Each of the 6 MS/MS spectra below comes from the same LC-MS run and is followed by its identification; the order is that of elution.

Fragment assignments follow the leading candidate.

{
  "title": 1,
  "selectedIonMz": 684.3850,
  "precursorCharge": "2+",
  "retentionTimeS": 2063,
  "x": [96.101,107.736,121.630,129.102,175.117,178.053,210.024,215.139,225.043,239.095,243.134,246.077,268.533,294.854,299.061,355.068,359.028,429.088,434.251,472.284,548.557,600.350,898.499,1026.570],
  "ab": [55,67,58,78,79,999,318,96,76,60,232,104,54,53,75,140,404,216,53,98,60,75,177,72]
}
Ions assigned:
y1+ 175.12
y4+ 472.28
y5+ 600.35
y8+ 898.50
y9+ 1026.57
b2+ 243.13
a2+ 215.14
Leading candidate: LEVQAQVQPVTR [0.99]
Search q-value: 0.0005
Species: Aspergillus brasiliensis

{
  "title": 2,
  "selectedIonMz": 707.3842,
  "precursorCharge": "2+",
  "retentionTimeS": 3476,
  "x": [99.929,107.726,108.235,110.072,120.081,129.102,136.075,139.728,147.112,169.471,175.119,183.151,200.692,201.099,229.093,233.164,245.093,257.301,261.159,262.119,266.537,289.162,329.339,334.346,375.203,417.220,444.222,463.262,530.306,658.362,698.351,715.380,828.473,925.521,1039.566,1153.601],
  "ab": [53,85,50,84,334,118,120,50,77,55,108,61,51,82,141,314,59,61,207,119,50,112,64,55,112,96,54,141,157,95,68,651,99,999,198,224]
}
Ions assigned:
y1+ 175.12
y2+ 289.16
y3+ 417.22
y4+ 530.31
y5+ 658.36
y6+ 715.38
y7+ 828.47
y8+ 925.52
y8++ 463.26
y9+ 1039.57
y10+ 1153.60
b2+ 261.16
b3+ 375.20
y6-NH3+ 698.35
a2+ 233.16
internal-NN-CO 201.10
internal-NN 229.09
internal-FN 262.12
imm. F 120.08
Leading candidate: LFNNPLGQLQNR [0.99]
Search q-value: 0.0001
Species: Aspergillus brasiliensis

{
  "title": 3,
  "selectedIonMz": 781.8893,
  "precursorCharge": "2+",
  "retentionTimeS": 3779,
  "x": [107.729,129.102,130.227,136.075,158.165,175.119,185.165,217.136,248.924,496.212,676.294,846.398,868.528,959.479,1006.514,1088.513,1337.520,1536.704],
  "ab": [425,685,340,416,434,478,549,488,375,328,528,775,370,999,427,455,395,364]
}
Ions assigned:
y1+ 175.12
y5+ 676.29
y7+ 846.40
y8+ 959.48
y9+ 1088.51
a2+ 185.17
Leading candidate: IVDFEIAVENEER [0.90]
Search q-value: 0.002
Species: Aspergillus brasiliensis

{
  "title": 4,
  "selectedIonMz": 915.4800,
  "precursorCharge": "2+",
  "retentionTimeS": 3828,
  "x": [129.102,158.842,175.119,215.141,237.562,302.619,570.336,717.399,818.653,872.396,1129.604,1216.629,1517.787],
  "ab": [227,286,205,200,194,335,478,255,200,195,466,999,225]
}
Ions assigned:
y1+ 175.12
y5+ 570.34
y6+ 717.40
y11+ 1129.60
y12+ 1216.63
b11+ 872.40
a2+ 215.14
Leading candidate: ELAGGSVSGGGLQFPANLR [0.90]
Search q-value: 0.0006
Species: Aspergillus brasiliensis

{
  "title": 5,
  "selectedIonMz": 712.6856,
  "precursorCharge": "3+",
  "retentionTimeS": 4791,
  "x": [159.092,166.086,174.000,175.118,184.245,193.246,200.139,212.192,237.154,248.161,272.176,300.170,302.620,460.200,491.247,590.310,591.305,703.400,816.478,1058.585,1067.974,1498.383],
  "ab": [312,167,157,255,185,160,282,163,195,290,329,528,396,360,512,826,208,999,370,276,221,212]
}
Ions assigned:
y2+ 248.16
y4+ 491.25
y5+ 590.31
y6+ 703.40
y7+ 816.48
y10+ 1058.59
b2+ 300.17
b3+ 460.20
a2+ 272.18
imm. W 159.09
Leading candidate: IWC[Carbamidomethyl]FGPDTTGANLLVDQTK [0.90]
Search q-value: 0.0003
Species: Aspergillus brasiliensis

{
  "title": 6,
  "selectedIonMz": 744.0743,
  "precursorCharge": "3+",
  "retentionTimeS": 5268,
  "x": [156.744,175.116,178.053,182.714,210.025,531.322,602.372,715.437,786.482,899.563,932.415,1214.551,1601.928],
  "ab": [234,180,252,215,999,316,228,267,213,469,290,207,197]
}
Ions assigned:
y1+ 175.12
y5+ 531.32
y6+ 602.37
y7+ 715.44
y8+ 786.48
y9+ 899.56
b8+ 932.42
b11-H2O+ 1214.55
Leading candidate: [Acetyl]-TERTDSLSVNSVLAIAATALR [0.90]
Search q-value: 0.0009
Species: Aspergillus brasiliensis

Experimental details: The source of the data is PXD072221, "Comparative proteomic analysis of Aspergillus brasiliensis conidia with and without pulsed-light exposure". Species sampled: Aspergillus brasiliensis CBS 101740. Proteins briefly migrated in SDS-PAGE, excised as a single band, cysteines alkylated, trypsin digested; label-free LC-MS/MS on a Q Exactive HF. Protein digestion was performed with trypsin. The instrument was Q Exactive HF.